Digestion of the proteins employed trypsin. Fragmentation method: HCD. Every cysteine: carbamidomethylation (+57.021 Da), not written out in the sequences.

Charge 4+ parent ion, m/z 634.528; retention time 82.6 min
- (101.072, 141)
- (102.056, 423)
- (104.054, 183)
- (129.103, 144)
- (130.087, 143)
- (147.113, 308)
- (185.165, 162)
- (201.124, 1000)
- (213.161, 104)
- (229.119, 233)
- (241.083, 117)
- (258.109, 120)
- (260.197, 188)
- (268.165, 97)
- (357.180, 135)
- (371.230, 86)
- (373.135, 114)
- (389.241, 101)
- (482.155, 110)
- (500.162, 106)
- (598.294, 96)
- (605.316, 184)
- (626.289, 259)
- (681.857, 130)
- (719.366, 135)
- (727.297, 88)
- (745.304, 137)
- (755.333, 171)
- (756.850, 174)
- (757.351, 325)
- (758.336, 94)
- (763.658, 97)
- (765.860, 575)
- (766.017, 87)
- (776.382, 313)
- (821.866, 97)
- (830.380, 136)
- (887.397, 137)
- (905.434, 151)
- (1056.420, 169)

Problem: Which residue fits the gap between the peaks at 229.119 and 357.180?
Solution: The spacing comes out at 128.061. That corresponds to glutamine (Q), residue mass 128.059.

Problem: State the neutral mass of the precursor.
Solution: Neutral mass: 2534.083 Da; formula: (m/z − 1.00728) × 4.

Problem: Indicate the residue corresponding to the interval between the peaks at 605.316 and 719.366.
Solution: A difference of 114.050 is observed; it matches asparagine (N), residue mass 114.043.

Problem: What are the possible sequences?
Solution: DIQEDSGMEPRNEEEGNSEEIK [99%]

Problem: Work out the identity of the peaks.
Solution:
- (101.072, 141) [immonium Q]
- (102.056, 423) [immonium E]
- (104.054, 183) [immonium M]
- (129.103, 144) [y1-H2O+]
- (130.087, 143) [y1-NH3+]
- (147.113, 308) [y1+]
- (185.165, 162) [n/a]
- (201.124, 1000) [a2+]
- (213.161, 104) [n/a]
- (229.119, 233) [b2+]
- (241.083, 117) [n/a]
- (258.109, 120) [internal QE]
- (260.197, 188) [y2+]
- (268.165, 97) [n/a]
- (357.180, 135) [b3+]
- (371.230, 86) [y3-H2O+]
- (373.135, 114) [internal QED]
- (389.241, 101) [y3+]
- (482.155, 110) [n/a]
- (500.162, 106) [n/a]
- (598.294, 96) [n/a]
- (605.316, 184) [y5+]
- (626.289, 259) [internal PRNEE]
- (681.857, 130) [n/a]
- (719.366, 135) [y6+]
- (727.297, 88) [b7-H2O+]
- (745.304, 137) [b7+]
- (755.333, 171) [internal PRNEEE]
- (756.850, 174) [y13-H2O++]
- (757.351, 325) [y13-NH3++]
- (758.336, 94) [n/a]
- (763.658, 97) [n/a]
- (765.860, 575) [y13++]
- (766.017, 87) [n/a]
- (776.382, 313) [y7+]
- (821.866, 97) [y14-NH3++]
- (830.380, 136) [y14++]
- (887.397, 137) [n/a]
- (905.434, 151) [y8+]
- (1056.420, 169) [n/a]

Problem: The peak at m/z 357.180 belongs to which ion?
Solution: m/z 357.180: b3+, the first 3 residues (DIQ), charge 1+.

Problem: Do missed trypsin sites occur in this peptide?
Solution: 1 (after R11).